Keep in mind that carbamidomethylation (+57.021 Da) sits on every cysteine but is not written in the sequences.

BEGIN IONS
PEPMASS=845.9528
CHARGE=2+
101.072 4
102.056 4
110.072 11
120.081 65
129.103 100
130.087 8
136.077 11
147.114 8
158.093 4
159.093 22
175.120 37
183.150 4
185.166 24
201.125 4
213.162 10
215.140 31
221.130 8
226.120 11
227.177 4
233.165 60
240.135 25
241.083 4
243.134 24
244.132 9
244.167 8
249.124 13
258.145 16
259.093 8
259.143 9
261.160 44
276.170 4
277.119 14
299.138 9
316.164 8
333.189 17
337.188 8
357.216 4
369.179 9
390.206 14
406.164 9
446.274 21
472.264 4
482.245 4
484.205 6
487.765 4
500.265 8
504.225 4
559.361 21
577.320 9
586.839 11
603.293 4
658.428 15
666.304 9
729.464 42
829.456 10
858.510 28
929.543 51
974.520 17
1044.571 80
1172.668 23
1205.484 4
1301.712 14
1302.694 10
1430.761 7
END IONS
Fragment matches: immonium E 102.056; immonium F 120.081; y1-NH3 158.093; y1 175.120; internal VI-CO 185.166; internal VI 213.162; internal IL 227.177; a2 233.165; internal EK-H2O 240.135; internal EE-H2O 241.083; internal KD 244.132; internal FE-CO 249.124; internal EK 258.145; internal EE 259.093; y2-NH3 259.143; b2 261.160; y2 276.170; internal FE 277.119; y3-NH3 316.164; y3 333.189; b3 390.206; internal FEE 406.164; y4 446.274; y5 559.361; y11^2+ 586.839; y6 658.428; y7 729.464; y8 858.510; y9 929.543; y10 1044.571; y11 1172.668; y12 1301.712; y13 1430.761
Putative IDs:
* LFEEKDAEAVILGTR (prob. 0.99)
Modified residues: none; Formula: C75H123N19O25; Monoisotopic mass: 1689.8938 Da; Precursor error: -1.6 ppm; Cleavages seen: 13 of 14; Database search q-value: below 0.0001; Organism: Neurospora crassa; Observed mass: 1689.891 Da; Order not shown by the fragments: L1-F2

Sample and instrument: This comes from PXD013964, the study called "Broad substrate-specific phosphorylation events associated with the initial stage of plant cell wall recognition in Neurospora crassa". Taxon: Neurospora crassa. The sample: strain: FGSC 2489; genotype: wild type; medium: Vogel's salts, pre-grown on 2% sucrose; treatment: D-xylose; dose: 2 mM; time: 2 minute. Protease for the digest: trypsin. Measured on Q Exactive.